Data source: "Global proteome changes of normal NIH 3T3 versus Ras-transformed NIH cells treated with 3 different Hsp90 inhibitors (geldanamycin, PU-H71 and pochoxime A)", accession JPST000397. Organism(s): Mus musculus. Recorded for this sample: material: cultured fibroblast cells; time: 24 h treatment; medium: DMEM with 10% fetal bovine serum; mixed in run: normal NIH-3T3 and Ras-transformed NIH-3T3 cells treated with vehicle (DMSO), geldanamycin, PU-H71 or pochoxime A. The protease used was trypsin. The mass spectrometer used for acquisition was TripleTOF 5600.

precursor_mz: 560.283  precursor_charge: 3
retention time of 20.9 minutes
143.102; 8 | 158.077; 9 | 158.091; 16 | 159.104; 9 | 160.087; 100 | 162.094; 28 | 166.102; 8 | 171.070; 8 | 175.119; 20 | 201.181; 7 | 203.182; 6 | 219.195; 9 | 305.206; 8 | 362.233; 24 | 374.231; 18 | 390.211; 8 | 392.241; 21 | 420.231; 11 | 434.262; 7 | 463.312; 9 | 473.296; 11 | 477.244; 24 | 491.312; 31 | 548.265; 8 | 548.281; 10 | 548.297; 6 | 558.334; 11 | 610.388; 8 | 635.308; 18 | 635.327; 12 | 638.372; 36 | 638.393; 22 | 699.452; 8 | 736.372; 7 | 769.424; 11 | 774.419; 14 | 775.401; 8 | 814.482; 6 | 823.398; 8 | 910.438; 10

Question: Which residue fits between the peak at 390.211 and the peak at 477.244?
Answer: A residue mass of 87.032, that of serine (S), matches the observed gap of 87.033.

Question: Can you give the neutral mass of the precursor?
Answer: That works out to 1677.827 Da: (m/z − 1.00728) × 3.

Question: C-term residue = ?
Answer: R, that is, arginine.

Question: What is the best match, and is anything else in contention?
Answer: (+304.21)-SVFMSSTSASGTGR (very strong, 99%)

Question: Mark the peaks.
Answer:
y1-NH3: 158.091
y1: 175.119
y4: 390.211
b1: 392.241
a2: 463.312
b2-H2O: 473.296
y5: 477.244
b2: 491.312
y6: 548.281
a3: 610.388
y7: 635.308
b3: 638.372
y8: 736.372
b4: 769.424
y9: 823.398
y10: 910.438

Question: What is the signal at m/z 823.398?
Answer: Identity of m/z 823.398: y9 - the last 9 residues (STSASGTGR), charge 1+.

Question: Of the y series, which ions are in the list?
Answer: y1, y4, y5, y6, y7, y8, y9 and y10.

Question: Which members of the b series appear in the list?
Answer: b1, b2, b3 and b4.

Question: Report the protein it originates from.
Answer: E3 UFM1-protein ligase 1 (Ufl1, Q8CCJ3), residues 519 to 532.